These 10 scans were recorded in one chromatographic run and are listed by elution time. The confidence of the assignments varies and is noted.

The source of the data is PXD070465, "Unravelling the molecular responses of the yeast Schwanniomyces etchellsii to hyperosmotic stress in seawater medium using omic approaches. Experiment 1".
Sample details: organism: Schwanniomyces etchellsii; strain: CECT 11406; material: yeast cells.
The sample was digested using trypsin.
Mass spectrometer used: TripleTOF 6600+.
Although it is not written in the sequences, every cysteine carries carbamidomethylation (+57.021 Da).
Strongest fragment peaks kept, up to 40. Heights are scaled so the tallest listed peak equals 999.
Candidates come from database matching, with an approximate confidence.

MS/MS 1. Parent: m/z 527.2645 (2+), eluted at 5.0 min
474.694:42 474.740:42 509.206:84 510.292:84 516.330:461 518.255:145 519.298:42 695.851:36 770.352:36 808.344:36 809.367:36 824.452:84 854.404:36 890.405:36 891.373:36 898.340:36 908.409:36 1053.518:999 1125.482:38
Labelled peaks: 510.29 [y4], 518.26 [precursor-H2O++], 808.34 [b7], 824.45 [y7], 890.41 [b8-NH3], 1053.52 [precursor]
Proposed sequence: DNGEKYTVK
Assignment confidence: moderate, 80%
Neutral mass: 1052.514 Da

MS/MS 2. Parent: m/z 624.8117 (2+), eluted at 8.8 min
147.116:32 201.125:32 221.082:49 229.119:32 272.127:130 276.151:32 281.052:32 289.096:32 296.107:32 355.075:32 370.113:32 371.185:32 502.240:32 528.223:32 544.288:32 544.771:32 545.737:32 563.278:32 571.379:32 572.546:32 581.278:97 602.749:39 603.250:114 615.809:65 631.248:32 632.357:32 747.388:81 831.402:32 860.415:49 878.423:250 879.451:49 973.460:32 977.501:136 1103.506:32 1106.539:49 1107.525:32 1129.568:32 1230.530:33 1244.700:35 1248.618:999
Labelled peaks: none made
Proposed sequence: no confident match
Neutral mass: 1247.609 Da

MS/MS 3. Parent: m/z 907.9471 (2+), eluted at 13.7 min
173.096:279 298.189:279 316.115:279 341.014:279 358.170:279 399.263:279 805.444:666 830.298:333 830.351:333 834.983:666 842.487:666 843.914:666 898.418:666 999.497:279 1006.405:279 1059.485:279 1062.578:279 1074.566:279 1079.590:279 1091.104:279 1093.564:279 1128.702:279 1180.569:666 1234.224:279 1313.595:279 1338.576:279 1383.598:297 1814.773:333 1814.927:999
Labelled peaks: none made
Proposed sequence: no reliable match
Neutral mass: 1813.880 Da

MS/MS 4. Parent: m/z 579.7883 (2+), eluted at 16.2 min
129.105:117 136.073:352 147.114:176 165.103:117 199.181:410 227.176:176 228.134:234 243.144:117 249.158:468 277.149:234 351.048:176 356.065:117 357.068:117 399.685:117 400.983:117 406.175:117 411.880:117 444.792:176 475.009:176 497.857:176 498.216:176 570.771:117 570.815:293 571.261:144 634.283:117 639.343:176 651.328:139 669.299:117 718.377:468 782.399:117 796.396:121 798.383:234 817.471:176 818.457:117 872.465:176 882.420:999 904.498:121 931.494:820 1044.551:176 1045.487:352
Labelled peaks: 136.07 [immonium Y], 147.11 [y1], 249.16 [a2], 277.15 [b2], 570.77 [precursor-H2O++], 639.34 [y5], 796.40 [b6], 882.42 [y7], 1045.49 [y8]
Proposed sequence: LYDQYLESK
Assignment confidence: moderate, 65%
Neutral mass: 1157.562 Da

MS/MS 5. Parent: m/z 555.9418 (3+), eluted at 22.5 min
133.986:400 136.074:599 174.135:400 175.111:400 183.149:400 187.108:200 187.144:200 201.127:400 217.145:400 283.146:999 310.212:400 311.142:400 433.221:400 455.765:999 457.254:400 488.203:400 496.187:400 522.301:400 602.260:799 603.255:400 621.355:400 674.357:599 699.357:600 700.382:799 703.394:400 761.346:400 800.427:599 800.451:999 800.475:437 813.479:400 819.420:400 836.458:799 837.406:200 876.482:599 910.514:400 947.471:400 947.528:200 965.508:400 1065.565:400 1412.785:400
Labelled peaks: 488.20 [b5], 522.30 [y4], 602.26 [b6], 621.36 [y5], 819.42 [y7-NH3], 836.46 [y7], 947.47 [y8-H2O], 965.51 [y8]
Proposed sequence: NQASSNVENTVFDIK
Assignment confidence: moderate, 75%
Neutral mass: 1664.804 Da

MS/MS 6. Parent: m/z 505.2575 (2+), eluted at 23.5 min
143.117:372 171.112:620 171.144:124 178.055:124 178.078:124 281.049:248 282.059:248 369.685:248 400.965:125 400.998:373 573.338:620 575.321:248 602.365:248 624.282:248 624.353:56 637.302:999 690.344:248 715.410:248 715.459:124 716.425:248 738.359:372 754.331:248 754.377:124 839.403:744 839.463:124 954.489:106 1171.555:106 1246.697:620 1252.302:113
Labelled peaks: 143.12 [a2], 171.11 [b2], 369.69 [y5++], 637.30 [y4], 738.36 [y5], 839.40 [y6]
Proposed sequence: GLTTWEFR
Assignment confidence: weak, 55%
Neutral mass: 1008.500 Da

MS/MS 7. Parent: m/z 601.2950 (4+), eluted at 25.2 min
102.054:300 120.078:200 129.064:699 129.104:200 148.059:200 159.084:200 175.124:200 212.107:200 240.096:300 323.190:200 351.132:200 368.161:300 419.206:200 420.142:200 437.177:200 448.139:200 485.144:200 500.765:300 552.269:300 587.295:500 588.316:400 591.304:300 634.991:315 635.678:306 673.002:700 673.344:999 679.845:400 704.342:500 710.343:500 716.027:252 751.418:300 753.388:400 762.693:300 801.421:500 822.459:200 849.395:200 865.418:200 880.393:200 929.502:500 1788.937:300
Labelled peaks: 102.05 [a1], 240.10 [b2-H2O], 368.16 [b3-H2O], 500.77 [y8++], 587.30 [y4], 634.99 [y15+++], 673.00 [y16+++], 801.42 [y6], 880.39 [b7-H2O], 929.50 [y7], 1788.94 [y14]
Proposed sequence: EQQNNQRFDELAQTLHQFR
Assignment confidence: strong, 90%
Mods: none
Share of listed intensity explained: 32%
Neutral mass: 2401.151 Da
Order not shown by the fragments: E1-Q3, Q6-L11, T14-L15, H16-R19

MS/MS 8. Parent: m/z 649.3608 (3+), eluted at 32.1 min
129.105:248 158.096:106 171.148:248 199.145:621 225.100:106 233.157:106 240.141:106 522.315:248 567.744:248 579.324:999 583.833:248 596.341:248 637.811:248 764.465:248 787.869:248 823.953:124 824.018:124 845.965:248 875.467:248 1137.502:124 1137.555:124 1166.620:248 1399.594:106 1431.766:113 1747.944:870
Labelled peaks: 171.15 [a2], 199.15 [b2], 579.32 [y5], 845.97 [y16++], 1166.62 [b12-NH3], 1747.94 [y17]
Proposed sequence: VVGNDAGEKLSILAGFISR
Assignment confidence: weak, 55%
Neutral mass: 1945.061 Da

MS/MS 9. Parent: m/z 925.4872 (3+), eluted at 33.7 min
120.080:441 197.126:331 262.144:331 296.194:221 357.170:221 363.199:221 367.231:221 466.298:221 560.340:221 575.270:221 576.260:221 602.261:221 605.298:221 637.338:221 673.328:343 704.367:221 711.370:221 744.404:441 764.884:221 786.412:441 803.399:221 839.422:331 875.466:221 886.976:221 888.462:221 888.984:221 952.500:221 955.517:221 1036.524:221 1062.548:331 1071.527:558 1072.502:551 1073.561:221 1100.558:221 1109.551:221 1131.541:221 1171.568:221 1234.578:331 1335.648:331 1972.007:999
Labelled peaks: 120.08 [immonium F], 296.19 [internal VPV], 363.20 [y3], 367.23 [internal AVPV], 704.37 [b6], 786.41 [b7-NH3], 888.46 [y17++], 1062.55 [y21-H2O++], 1972.01 [y19]
Proposed sequence: ILNEYAVPVVPFAGGTSLEGHIFSTR
Assignment confidence: weak, 40%
Neutral mass: 2773.440 Da

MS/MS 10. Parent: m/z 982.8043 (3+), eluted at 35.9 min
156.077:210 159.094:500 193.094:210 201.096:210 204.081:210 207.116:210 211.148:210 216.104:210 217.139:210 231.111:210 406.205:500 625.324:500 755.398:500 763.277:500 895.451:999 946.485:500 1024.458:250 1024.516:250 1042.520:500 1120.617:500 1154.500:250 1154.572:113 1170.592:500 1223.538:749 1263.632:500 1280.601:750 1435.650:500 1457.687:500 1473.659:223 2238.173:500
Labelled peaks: 895.45 [y9], 1024.52 [y10-H2O], 1042.52 [y10], 1223.54 [b10]
Proposed sequence: LYELCGTEWAGPISAQQFGSAVAEAYK
Assignment confidence: weak, 60%
Neutral mass: 2945.391 Da